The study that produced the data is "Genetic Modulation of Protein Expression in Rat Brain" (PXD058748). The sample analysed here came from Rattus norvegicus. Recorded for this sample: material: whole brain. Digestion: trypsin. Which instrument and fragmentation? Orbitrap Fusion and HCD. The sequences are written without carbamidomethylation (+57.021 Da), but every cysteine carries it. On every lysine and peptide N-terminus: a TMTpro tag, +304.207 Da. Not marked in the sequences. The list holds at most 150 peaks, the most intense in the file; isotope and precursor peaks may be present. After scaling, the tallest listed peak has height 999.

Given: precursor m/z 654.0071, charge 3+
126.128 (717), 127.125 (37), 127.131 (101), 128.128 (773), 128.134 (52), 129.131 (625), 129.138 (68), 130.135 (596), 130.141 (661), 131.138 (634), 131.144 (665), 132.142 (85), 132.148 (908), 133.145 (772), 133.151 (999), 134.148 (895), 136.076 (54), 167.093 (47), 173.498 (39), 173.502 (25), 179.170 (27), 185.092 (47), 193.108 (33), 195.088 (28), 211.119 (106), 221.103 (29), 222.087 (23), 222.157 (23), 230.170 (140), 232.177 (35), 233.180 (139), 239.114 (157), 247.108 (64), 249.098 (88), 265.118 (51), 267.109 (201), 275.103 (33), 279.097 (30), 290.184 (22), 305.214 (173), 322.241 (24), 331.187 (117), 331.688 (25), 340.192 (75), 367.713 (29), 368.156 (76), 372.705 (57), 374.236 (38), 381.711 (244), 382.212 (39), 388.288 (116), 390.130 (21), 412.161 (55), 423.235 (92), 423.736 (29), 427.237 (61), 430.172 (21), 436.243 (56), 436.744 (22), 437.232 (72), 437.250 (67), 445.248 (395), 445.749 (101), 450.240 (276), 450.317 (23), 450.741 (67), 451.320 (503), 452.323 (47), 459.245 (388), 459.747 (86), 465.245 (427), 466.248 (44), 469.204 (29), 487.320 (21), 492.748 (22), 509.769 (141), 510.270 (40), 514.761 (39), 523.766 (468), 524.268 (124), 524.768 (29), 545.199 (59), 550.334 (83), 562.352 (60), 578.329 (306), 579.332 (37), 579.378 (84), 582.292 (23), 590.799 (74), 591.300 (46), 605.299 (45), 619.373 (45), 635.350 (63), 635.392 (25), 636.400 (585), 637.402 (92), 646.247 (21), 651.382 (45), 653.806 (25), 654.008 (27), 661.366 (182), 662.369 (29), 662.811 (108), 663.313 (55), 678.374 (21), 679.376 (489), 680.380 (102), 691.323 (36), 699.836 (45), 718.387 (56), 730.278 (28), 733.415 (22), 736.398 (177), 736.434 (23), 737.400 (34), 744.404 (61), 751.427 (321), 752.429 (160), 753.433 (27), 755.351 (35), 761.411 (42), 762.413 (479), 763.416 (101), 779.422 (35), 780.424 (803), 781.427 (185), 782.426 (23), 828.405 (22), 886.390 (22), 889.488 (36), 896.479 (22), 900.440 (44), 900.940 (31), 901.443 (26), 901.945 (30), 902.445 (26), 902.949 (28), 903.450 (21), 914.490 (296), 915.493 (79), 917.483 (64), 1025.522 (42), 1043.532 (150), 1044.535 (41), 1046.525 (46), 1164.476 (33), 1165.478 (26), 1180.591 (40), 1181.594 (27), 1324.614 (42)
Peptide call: CLTTHEYDGQK (99%)
Mods: only the fixed ones | Calculated mass: 1959.0017 Da | Matched intensity: 83% | Cleavages seen: 10 of 10 | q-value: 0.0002
Fragment matches:
* 126.13 = reporter
* 127.13 = reporter
* 127.13 = reporter
* 128.13 = reporter
* 128.13 = reporter
* 129.13 = reporter
* 129.14 = reporter
* 130.14 = reporter
* 130.14 = reporter
* 131.14 = reporter
* 131.14 = reporter
* 132.14 = reporter
* 132.15 = reporter
* 133.15 = reporter
* 133.15 = reporter
* 134.15 = reporter
* 136.08 = imm(Y)
* 211.12 = TH-CO internal
* 221.10 = TH-H2O internal
* 239.11 = TH internal
* 249.10 = HE-H2O internal
* 267.11 = HE internal
* 279.10 = YD internal
* 305.21 = tag ion
* 368.16 = THE internal
* 412.16 = HEY-H2O internal
* 430.17 = HEY internal
* 437.25 = a1
* 450.24 = b5-H2O 2+
* 450.74 = b5-H2O 2+ isotope
* 451.32 = y1
* 452.32 = y1 isotope
* 459.25 = b5 2+
* 459.75 = b5 2+ isotope
* 465.25 = b1
* 466.25 = b1 isotope
* 469.20 = TTHE internal
* 514.76 = b6-H2O 2+
* 523.77 = b6 2+
* 524.27 = b6 2+ isotope
* 524.77 = b6 2+ 2nd isotope
* 545.20 = HEYD internal
* 550.33 = a2
* 562.35 = y2-NH3
* 578.33 = b2
* 579.33 = b2 isotope
* 579.38 = y2
* 582.29 = y7-NH3 2+
* 590.80 = y7 2+
* 591.30 = y7 2+ isotope
* 605.30 = b7 2+
* 619.37 = y3-NH3
* 636.40 = y3
* 637.40 = y3 isotope
* 651.38 = a3
* 654.01 = prec 3+
* 661.37 = b3-H2O
* 662.37 = b3-H2O isotope
* 662.81 = b8 2+
* 663.31 = b8 2+ isotope
* 679.38 = b3
* 680.38 = b3 isotope
* 691.32 = b9 2+
* 733.42 = y4-H2O
* 751.43 = y4
* 752.43 = a4
* 753.43 = a4 isotope
* 755.35 = b10 2+
* 762.41 = b4-H2O
* 763.42 = b4-H2O isotope
* 780.42 = b4
* 781.43 = b4 isotope
* 782.43 = b4 2nd isotope
* 889.49 = a5
* 896.48 = y5-H2O
* 914.49 = y5
* 915.49 = y5 isotope
* 917.48 = b5
* 1025.52 = y6-H2O
* 1043.53 = y6
* 1044.54 = y6 isotope
* 1046.53 = b6
* 1180.59 = y7
* 1181.59 = y7 isotope
* 1324.61 = b8